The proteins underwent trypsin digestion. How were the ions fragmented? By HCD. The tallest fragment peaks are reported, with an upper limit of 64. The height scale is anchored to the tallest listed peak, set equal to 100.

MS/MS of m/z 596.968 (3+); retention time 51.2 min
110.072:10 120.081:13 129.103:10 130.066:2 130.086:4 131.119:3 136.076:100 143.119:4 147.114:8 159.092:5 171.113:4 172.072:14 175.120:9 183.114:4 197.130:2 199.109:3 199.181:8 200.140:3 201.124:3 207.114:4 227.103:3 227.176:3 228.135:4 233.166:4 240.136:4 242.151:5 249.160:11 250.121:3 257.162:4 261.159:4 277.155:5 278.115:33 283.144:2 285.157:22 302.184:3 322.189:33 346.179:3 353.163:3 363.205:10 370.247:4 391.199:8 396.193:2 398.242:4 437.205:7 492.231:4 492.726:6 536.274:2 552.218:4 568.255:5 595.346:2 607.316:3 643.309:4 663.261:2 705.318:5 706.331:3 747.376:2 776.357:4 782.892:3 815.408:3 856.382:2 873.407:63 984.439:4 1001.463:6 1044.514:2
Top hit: GGYLIGNLQPAHMDFR [0.99]
Elemental formula: C80H121N23O22S; Theoretical neutral mass: 1787.8777 Da; Precursor neutral mass: 1787.882 Da; Residues whose order the peaks leave open: G1-Y3, G6-L8, M13-D14
Fragment matches:
- 110.072: imm H
- 120.081: imm F
- 136.076: imm Y
- 143.119: int IG-CO
- 171.113: int IG
- 172.072: int GN
- 175.120: y1
- 199.181: int LI-CO
- 200.140: int NL-CO
- 227.176: int LI
- 228.135: int NL
- 242.151: int LQ
- 249.160: int YL-CO
- 250.121: a3
- 277.155: int YL
- 278.115: b3
- 285.157: int IGN
- 322.189: y2
- 353.163: y5++
- 363.205: a4
- 391.199: b4
- 398.242: int LIGN
- 437.205: y7++
- 492.231: y8-H2O++
- 492.726: y8-NH3++
- 568.255: y4
- 643.309: y11++
- 705.318: y5
- 776.357: y6
- 856.382: y7-NH3
- 873.407: y7
- 984.439: y8-NH3
- 1001.463: y8